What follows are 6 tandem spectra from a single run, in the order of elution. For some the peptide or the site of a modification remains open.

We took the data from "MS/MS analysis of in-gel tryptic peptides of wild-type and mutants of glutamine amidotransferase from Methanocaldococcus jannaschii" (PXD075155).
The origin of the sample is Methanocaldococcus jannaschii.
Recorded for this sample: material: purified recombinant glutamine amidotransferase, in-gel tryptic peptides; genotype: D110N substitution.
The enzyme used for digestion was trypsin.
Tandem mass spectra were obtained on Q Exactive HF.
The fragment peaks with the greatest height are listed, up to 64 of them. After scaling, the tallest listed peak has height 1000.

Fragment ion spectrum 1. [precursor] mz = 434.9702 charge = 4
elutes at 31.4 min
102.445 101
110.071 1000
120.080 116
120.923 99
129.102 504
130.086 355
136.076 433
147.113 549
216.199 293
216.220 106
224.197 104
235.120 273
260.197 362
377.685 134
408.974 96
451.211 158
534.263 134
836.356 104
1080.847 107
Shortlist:
1. HPEVAHTEYGNEILK | 0.90
Share of listed intensity explained: 78% | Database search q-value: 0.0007 | Measured neutral mass: 1735.852 Da | Peptide ends: one end was not made by the enzyme
Matched peaks: 110.071 H immonium, 147.113 y1, 129.102 y1-H2O, 136.076 Y immonium, 260.197 y2, 130.086 y1-NH3, 235.120 b2, 451.211 b8++, 377.685 b7-H2O++, 534.263 b5

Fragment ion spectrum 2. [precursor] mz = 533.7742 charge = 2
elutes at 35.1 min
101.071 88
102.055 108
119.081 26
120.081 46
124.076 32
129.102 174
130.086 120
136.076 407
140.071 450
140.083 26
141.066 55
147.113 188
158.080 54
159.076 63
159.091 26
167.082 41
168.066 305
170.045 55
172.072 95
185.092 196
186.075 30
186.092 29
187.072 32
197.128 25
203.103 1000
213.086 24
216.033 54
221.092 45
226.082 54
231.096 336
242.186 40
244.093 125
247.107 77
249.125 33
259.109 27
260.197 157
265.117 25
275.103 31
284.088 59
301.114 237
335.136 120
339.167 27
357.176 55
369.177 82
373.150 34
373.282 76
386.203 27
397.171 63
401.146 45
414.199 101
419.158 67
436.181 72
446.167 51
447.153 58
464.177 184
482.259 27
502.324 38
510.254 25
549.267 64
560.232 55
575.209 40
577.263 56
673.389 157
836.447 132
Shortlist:
1. TEYGNEILK | 0.99
Share of listed intensity explained: 55% | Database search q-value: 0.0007 | Measured neutral mass: 1065.534 Da | Peptide ends: one end was not made by the enzyme
Matched peaks: 203.103 a2, 136.076 Y immonium, 231.096 b2, 301.114 int(GNE), 147.113 y1, 464.177 int(EYGN), 129.102 y1-H2O, 260.197 y2, 673.389 y6, 836.447 y7, 335.136 int(YGN), 130.086 y1-NH3, 102.055 E immonium, 414.199 int(GNEI), 373.282 y3, 357.176 int(NEI), 242.186 y2-H2O, 502.324 y4, 339.167 int(NEI-H2O), 213.086 b2-H2O

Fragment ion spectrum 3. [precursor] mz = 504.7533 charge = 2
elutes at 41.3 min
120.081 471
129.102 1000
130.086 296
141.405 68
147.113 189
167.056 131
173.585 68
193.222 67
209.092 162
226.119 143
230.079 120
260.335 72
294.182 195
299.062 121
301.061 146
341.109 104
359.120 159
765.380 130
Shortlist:
1. DKENDLFK | 0.85
Share of listed intensity explained: 74% | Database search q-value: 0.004 | Measured neutral mass: 1007.492 Da | Peptide ends: one end was not made by the enzyme
Matched peaks: 129.102 y1-H2O, 120.081 F immonium, 130.086 y1-NH3, 294.182 y2, 147.113 y1, 359.120 int(END), 226.119 b2-H2O, 765.380 y6, 341.109 int(END-H2O)

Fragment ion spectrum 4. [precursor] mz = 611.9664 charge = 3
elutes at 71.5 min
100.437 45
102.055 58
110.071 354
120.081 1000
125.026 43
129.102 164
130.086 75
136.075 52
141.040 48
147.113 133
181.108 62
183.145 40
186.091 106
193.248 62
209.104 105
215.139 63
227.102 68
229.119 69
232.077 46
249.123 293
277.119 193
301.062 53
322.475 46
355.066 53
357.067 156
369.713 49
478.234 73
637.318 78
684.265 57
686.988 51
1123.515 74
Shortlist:
1. FEILAHSDICQVEAMK | 0.85
Share of listed intensity explained: 72% | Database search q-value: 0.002 | Measured neutral mass: 1832.877 Da | Peptide ends: one end was not made by the enzyme
Matched peaks: 120.081 F immonium, 110.071 H immonium, 249.123 a2, 277.119 b2, 129.102 y1-H2O, 147.113 y1, 209.104 int(AH), 130.086 y1-NH3, 1123.515 y10, 478.234 y4, 229.119 int(DI), 181.108 int(AH-CO), 102.055 E immonium, 232.077 int(CQ)

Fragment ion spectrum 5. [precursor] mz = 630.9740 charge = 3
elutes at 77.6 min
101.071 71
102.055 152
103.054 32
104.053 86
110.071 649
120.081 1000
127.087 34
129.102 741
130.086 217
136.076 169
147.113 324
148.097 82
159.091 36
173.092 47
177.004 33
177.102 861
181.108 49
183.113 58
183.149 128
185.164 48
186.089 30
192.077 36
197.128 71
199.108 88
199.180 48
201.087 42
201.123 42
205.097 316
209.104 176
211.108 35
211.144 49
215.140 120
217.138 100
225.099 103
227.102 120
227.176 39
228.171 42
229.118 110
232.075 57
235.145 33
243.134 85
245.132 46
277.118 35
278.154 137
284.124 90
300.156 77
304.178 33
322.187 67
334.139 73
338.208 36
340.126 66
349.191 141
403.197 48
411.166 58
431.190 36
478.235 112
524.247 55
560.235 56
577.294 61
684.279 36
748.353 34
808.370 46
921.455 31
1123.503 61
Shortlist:
1. GFEILAHSDICQVEAMK | 0.99
Share of listed intensity explained: 78% | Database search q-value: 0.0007 | Measured neutral mass: 1889.900 Da | Peptide ends: one end was not made by the enzyme
Matched peaks: 120.081 F immonium, 177.102 a2, 129.102 y1-H2O, 110.071 H immonium, 147.113 y1, 205.097 b2, 130.086 y1-NH3, 209.104 int(AH), 102.055 E immonium, 349.191 y3, 278.154 y2, 215.140 int(EI-CO), 478.235 y4, 229.118 int(DI), 225.099 int(HS), 104.053 M immonium, 243.134 int(EI), 300.156 int(VEA), 334.139 b3, 101.071 Q immonium, 322.187 int(LAH), 340.126 int(HSD), 1123.503 y10, 411.166 int(AHSD), 232.075 int(CQ), 181.108 int(AH-CO), 199.180 int(IL-CO), 173.092 int(EA-CO), 808.370 y7, 201.087 int(EA), 201.123 int(DI-CO), 227.176 int(IL), 277.118 int(FE), 921.455 y8

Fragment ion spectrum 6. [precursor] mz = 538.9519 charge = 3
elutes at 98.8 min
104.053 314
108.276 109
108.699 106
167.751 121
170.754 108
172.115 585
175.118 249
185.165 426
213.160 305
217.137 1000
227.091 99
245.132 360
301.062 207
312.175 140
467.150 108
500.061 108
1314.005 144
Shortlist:
1. MIVILDNGGQYVHR | 0.60
Measured neutral mass: 1613.834 Da
Matched peaks: 217.137 a2, 185.165 int(IV-CO), 245.132 b2, 104.053 M immonium, 213.160 int(IV), 175.118 y1, 312.175 y2